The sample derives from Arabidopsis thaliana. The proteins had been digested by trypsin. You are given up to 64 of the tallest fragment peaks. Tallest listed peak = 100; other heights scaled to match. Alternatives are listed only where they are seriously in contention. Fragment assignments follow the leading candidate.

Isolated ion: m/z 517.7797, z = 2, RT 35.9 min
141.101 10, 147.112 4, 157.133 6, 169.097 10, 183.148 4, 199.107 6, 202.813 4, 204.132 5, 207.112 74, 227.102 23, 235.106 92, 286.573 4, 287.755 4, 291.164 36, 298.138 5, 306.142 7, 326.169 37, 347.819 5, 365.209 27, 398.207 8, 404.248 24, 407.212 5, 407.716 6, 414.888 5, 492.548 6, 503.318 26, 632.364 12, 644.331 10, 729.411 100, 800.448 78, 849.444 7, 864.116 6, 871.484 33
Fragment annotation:
729.411  y7
235.106  b2
800.448  y8
207.112  a2
326.169  int. PEV
291.164  y3
871.484  y9
365.209  y7 2+
503.318  y5
404.248  y4
227.102  int. PE
632.364  y6
169.097  int. AP
141.101  int. AP-CO
306.142  b3
199.107  int. PE-CO
204.132  y2
298.138  int. APE
147.112  y1
Sequences that fit:
* YAAPEVISGK, probability 99%
Modifications: none
Chemical formula: C47H75N11O15
Calculated mass: 1033.5444 Da
Error: +0.4 ppm
Cleavages seen: 9 of 9
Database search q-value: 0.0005
Observed mass: 1033.545 Da
Specificity: one end was not made by the enzyme
Residues whose order the peaks leave open: none